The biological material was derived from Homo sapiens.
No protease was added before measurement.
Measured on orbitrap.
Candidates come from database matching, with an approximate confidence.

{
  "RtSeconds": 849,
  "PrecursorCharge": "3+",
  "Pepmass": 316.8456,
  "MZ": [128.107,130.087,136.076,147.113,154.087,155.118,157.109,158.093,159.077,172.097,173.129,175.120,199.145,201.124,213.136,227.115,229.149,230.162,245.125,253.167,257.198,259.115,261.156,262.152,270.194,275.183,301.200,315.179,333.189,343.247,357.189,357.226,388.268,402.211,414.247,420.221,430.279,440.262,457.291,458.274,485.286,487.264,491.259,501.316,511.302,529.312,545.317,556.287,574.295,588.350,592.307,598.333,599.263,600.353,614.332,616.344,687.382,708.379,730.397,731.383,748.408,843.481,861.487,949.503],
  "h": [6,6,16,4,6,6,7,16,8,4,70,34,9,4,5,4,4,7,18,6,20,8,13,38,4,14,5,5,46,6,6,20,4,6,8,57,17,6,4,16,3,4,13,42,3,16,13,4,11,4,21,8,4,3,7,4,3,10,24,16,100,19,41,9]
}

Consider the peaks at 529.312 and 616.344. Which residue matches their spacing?
The distance between the peaks is 87.032, which fits the residue mass of serine (S), 87.032.

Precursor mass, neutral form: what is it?
It is 947.515 Da, since (m/z − 1.00728) × 3 gives that value.

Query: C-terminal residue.
That is arginine (R).

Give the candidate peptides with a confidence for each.
1. SIRTASASR (99%)

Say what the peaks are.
{"175.12": "y1+", "262.15": "y2+", "333.19": "y3+", "420.22": "y4+", "491.26": "y5+", "592.31": "y6+", "748.41": "y7+", "861.49": "y8+", "201.12": "b2+", "357.23": "b3+", "458.27": "b4+", "529.31": "b5+", "616.34": "b6+", "687.38": "b7+", "157.11": "y1-H2O+", "158.09": "y1-NH3+", "245.13": "y2-NH3+", "315.18": "y3-H2O+", "402.21": "y4-H2O+", "574.30": "y6-H2O+", "730.40": "y7-H2O+", "731.38": "y7-NH3+", "843.48": "y8-H2O+", "440.26": "b4-H2O+", "511.30": "b5-H2O+", "598.33": "b6-H2O+", "173.13": "a2+", "430.28": "a4+", "501.32": "a5+", "588.35": "a6+", "159.08": "int. AS", "270.19": "int. IR"}

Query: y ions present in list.
y1, y2, y3, y4, y5, y6, y7 and y8.

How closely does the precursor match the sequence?
Calculation gives m/z 316.8456, hence an error of +0.1 ppm.

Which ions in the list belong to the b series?
b2, b3, b4, b5, b6 and b7.

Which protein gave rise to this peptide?
Keratin, type II cytoskeletal 7 (KRT7, P08729), residues 456 to 464.